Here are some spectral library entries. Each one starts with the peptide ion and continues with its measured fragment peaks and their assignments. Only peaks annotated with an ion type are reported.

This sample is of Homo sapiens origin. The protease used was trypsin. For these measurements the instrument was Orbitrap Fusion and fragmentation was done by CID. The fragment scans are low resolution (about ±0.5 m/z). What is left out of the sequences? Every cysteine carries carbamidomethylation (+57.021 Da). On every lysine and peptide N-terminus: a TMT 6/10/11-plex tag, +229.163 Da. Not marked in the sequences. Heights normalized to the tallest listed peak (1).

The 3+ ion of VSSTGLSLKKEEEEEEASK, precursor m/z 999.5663
(376.40,0.16)[y_1+] (463.36,0.14)[y_2+] (534.39,0.33)[y_3+]
(661.31,0.15)[b_5+] (663.35,0.26)[y_4+] (792.29,0.30)[y_5+]
(909.30,0.49)[b_11++] (973.93,0.71)[b_12++] (1102.94,0.66)[b_14++ or y_13-H2O++]
(1111.95,0.46)[y_13++] (1167.96,0.47)[b_15++] (1232.11,1.00)[b_16++]
(1247.69,0.27)[y_16++] (1267.72,0.45)[b_17++] (1331.70,0.13)[b_9+]
(1334.49,0.99)[y_18++]
Reliability: 99%